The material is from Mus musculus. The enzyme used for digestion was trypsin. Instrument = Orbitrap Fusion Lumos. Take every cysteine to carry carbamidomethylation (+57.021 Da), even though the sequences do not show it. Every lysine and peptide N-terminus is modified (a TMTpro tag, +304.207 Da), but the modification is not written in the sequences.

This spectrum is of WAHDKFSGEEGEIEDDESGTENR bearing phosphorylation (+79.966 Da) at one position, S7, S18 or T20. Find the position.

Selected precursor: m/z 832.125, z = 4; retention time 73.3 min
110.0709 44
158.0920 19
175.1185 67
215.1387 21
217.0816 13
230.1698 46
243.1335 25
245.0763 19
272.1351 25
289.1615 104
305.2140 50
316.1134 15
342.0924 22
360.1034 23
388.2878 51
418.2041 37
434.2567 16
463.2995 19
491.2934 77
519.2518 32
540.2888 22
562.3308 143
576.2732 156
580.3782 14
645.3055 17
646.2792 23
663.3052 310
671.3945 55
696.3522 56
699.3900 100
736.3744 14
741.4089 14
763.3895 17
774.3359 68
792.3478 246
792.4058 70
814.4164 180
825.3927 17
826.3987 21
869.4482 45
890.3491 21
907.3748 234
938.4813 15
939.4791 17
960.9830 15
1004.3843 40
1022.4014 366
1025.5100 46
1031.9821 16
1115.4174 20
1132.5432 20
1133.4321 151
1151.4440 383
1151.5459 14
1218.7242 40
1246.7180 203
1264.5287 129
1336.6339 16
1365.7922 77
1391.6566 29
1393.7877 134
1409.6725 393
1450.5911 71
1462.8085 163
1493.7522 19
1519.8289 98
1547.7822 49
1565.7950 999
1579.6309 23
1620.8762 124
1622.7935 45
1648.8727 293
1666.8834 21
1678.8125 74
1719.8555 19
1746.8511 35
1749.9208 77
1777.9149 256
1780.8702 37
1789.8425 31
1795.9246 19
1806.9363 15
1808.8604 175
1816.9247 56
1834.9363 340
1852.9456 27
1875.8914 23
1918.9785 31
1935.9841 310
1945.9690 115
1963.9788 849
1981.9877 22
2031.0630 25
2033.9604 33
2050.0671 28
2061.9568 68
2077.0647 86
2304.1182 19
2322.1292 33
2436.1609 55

The ion evidence from y6+ at 663.3052, y9+ at 1022.4014 and y10+ at 1151.4440 matches a modified S7 and not a modification on S18. It is S7, and not T20, that fits y6+ at 663.3052, y9+ at 1022.4014 and y10+ at 1151.4440. S7 is the modified position, so the peptide reads WAHDKFS(+79.97)GEEGEIEDDESGTENR.

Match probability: 99%
Peak identities: 175.1185 is y1+ | 289.1615 is y2+ | 418.2041 is y3+ | 519.2518 is y4+ | 576.2732 is y5+ | 663.3052 is y6+ | 792.3478 is y7+ | 907.3748 is y8+ | 1022.4014 is y9+ | 1151.4440 is y10+ | 1264.5287 is y11+ | 1450.5911 is y13+ | 1579.6309 is y14+ | 491.2934 is b1+ | 562.3308 is b2+ | 699.3900 is b3+ | 814.4164 is b4+ | 1246.7180 is b5+ | 1393.7877 is b6+ | 1746.8511 is b9+ | 1875.8914 is b10+ | 2061.9568 is b12+ | 158.0920 is y1-NH3+ | 272.1351 is y2-NH3+ | 646.2792 is y6-NH3+ | 774.3359 is y7-H2O+ | 890.3491 is y8-NH3+ | 1004.3843 is y9-H2O+ | 1133.4321 is y10-H2O+ | 1462.8085 is b7-H3PO4+ | 1519.8289 is b8-H3PO4+ | 1648.8727 is b9-H3PO4+ | 1777.9149 is b10-H3PO4+ | 1834.9363 is b11-H3PO4+ | 1963.9788 is b12-H3PO4+ | 2077.0647 is b13-H3PO4+ | 2436.1609 is b16-H3PO4+ | 463.2995 is a1+ | 671.3945 is a3+ | 1218.7242 is a5+ | 1365.7922 is a6+ | 2033.9604 is a12+ | 215.1387 is internal EI-CO | 217.0816 is internal ES | 243.1335 is internal EI | 245.0763 is internal ED | 316.1134 is internal GEE | 342.0924 is internal EDD-H2O | 360.1034 is internal EDD | 580.3782 is internal KF | 110.0709 is imm. H | 305.2140 is whole tag